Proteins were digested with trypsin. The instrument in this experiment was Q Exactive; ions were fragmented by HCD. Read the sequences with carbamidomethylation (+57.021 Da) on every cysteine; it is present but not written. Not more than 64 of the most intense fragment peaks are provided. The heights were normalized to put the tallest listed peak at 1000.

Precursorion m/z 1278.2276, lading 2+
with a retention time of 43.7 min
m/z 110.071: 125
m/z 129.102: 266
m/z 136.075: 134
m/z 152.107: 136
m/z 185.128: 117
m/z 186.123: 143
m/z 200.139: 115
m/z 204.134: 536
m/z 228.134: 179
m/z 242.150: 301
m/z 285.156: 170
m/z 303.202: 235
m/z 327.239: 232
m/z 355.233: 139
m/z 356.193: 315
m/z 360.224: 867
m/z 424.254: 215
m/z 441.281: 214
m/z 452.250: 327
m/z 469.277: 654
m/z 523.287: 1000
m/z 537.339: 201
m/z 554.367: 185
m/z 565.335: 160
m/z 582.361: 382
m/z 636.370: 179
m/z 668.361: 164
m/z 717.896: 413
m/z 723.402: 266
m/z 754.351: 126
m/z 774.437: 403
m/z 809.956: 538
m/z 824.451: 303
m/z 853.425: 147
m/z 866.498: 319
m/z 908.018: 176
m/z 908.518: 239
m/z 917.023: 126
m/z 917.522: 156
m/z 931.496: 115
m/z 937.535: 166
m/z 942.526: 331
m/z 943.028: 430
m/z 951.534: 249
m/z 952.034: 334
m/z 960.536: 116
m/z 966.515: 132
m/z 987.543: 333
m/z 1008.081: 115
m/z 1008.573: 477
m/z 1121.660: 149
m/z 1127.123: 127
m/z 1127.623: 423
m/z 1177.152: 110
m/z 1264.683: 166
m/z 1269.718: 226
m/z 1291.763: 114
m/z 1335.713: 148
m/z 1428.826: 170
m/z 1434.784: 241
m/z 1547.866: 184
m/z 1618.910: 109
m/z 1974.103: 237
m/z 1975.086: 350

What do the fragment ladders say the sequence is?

The neutral mass is 2554.441 Da for the 2+ precursor at m/z 1278.2276.

y series, read from the C-terminus, beginning at water plus a proton (19.018):
y2 204.134: +185.116 = perhaps G + K (order unknown)
y3 303.202: +99.068 = V
y4 360.224: +57.022 = G
y5 523.287: +163.063 = Y
y6 636.370: +113.083 = L/I
y7 723.402: +87.032 = S
y8 824.451: +101.049 = T
y9 937.535: +113.084 = L/I
y10 1008.573: +71.038 = A
y11 1121.660: +113.087 = L/I
y13 1291.763: +170.103 = perhaps A + V, or G + L/I (order unknown)
y14 1428.826: +137.063 = H
Step from the final y ion to the whole peptide (MH+): 1126.62 = unidentified residues

b series, N-terminal end first, starting from the mass of a proton (1.007):
b2 185.128: +184.121 = perhaps A + L/I (order unknown)
b3 242.150: +57.022 = G
b4 355.233: +113.083 = L/I
b5 469.277: +114.044 = N
b6 582.361: +113.084 = L/I
b ion 931.496: +349.135 = perhaps W + Y (order unknown)
b ion 1127.623: +196.127 = perhaps P + V (order unknown)
b ion 1264.683: +137.060 = H
b ion 1335.713: +71.030 = A
b ion 1434.784: +99.071 = V
b ion 1547.866: +113.082 = L/I
b ion 1618.910: +71.044 = A

Result: <184.121>GLNL<349.135><196.127>HAVLALTSLYGV<185.116>, incomplete where a mass is shown. Any L could be I.

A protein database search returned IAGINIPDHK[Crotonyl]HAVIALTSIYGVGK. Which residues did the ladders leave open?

IA weighs 184.121, for the gap of 184.121.
PDH weighs 349.139, for the gap of 349.135.
K[Crotonyl] weighs 196.121, for the gap of 196.127.
GK weighs 185.116, for the gap of 185.116.
Total: 2554.427 Da calculated, 2554.441 Da from the precursor.

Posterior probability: 99%
Peak identities: 110.07 -> Imm-H; 129.10 -> y1-H2O; 136.08 -> Imm-Y; 185.13 -> b2; 186.12 -> y2-H2O; 200.14 -> internal IN-CO; 204.13 -> y2; 228.13 -> internal IN; 242.15 -> b3; 285.16 -> internal GIN; 303.20 -> y3; 327.24 -> a4; 355.23 -> b4; 356.19 -> internal AGIN; 360.22 -> y4; 441.28 -> a5; 452.25 -> b5-NH3; 469.28 -> b5; 523.29 -> y5; 554.37 -> a6; 565.34 -> b6-NH3; 582.36 -> b6; 636.37 -> y6; 668.36 -> b12(2+); 717.90 -> b13(2+); 723.40 -> y7; 774.44 -> b14(2+); 809.96 -> b15(2+); 824.45 -> y8; 866.50 -> b16(2+); 908.02 -> b17-H2O(2+); 908.52 -> b17-H2O(2+) iso1; 917.02 -> b17(2+); 917.52 -> b17(2+) iso1; 931.50 -> b9; 937.54 -> y9; 951.53 -> b18-H2O(2+); 952.03 -> b18-NH3(2+); 960.54 -> b18(2+); 987.54 -> y18(2+); 1008.08 -> b19-H2O(2+); 1008.57 -> y10; 1121.66 -> y11; 1127.12 -> b21(2+); 1127.62 -> b10; 1177.15 -> y22-H2O(2+); 1264.68 -> b11; 1269.72 -> parent-NH3(2+); 1291.76 -> y13; 1335.71 -> b12; 1428.83 -> y14; 1434.78 -> b13; 1547.87 -> b14; 1618.91 -> b15